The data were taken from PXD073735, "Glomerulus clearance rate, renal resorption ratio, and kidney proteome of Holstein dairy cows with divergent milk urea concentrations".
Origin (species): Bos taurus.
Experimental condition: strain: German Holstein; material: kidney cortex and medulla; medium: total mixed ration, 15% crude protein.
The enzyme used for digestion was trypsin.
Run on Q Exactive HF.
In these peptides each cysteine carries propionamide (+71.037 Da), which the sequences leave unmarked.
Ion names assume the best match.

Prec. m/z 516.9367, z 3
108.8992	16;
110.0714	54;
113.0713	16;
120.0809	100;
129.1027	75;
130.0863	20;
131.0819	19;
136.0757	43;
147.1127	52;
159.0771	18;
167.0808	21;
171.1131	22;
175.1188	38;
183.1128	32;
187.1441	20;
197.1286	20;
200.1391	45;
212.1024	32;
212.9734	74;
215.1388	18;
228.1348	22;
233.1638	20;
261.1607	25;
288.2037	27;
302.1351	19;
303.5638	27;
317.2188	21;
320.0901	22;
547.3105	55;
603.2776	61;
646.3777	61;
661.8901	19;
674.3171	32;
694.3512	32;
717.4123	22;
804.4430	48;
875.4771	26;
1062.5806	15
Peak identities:
m/z 129.1027: y1-H2O
m/z 130.0863: y1-NH3
m/z 147.1127: y1
m/z 302.1351: internal-TEA
m/z 317.2188: y3
m/z 320.0901: b3
m/z 547.3105: y5
m/z 603.2776: b6
m/z 646.3777: y6
m/z 674.3171: b7
m/z 717.4123: y7
m/z 804.4430: y8
m/z 875.4771: y9
ID: M[Oxidation]GDLVAAASAVTEAVK [near certain]
PTMs: oxidation on M1; Precursor error: +1.1 ppm; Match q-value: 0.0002; Protein: Trans-L-3-hydroxyproline dehydratase (L3HYPDH, Q3SX04); Residues: 209-224; Neutral mass: 1547.788 Da; Order taken from the database: M1-D3, L4-A6, T12-E13, A14-V15